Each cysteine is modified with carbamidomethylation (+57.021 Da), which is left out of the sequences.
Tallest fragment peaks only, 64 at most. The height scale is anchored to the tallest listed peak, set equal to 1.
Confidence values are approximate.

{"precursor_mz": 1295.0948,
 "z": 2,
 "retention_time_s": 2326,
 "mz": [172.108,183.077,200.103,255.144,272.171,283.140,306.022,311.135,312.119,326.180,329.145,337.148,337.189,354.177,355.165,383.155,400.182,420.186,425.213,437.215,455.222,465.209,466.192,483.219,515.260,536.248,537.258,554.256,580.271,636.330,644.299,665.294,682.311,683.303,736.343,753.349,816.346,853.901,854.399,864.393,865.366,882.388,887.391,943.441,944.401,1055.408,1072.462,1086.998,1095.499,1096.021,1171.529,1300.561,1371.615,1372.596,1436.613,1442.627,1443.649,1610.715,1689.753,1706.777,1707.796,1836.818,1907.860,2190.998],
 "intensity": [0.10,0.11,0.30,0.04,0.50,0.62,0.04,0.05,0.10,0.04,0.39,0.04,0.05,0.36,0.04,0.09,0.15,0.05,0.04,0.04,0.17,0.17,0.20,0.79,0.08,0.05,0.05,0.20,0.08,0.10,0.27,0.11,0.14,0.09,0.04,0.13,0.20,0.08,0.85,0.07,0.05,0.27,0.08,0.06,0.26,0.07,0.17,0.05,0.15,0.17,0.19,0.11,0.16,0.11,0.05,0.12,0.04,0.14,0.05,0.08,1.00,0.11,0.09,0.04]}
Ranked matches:
- AQEAPGQAEPPAAAEVQGAGN[+0.9840]ENEPR (confidence 0.98)
Molecular formula: C106H165N33O43
Theoretical neutral mass: 2588.1739 Da
Protein match: Na(+)/H(+) exchange regulatory cofactor NHE-RF1 (NHERF1, O14745)
Residues: 113-138
Taxon: Homo sapiens
Measured neutral mass: 2588.175 Da
Stretches of unproven order: A1-Q2, P5-G6, P11-A12, G20-N21, N23-E24, P25-R26
Explained peaks: a2 172.108, b2-NH3 183.077, b2 200.103, y2-NH3 255.144, y2 272.171, PGQ internal 283.140, b3-H2O 311.135, b3-NH3 312.119, b3 329.145, PPAA internal 337.189, APGQ internal 354.177, b4-NH3 383.155, b4 400.182, PGQAE internal 483.219, y4 515.260, b6-H2O 536.248, b6 554.256, PGQAEP internal 580.271, y5 644.299, b7-NH3 665.294, b7 682.311, b8 753.349, y7 816.346, y17^2 854.399, b9-H2O 864.393, b9-NH3 865.366, b9 882.388, y8 887.391, y9 944.401, y10 1072.462, y22-NH3^2 1086.998, y22^2 1095.499, y11 1171.529, y12 1300.561, y13 1371.615, y14 1442.627, y16 1610.715, y17-H2O 1689.753, y17 1707.796, y18 1836.818, y19 1907.860

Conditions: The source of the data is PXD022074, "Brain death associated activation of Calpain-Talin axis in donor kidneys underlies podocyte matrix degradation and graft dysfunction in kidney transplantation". Origin (species): Homo sapiens. Proteins were proteolysed with trypsin. The mass spectrometer was Q Exactive HF.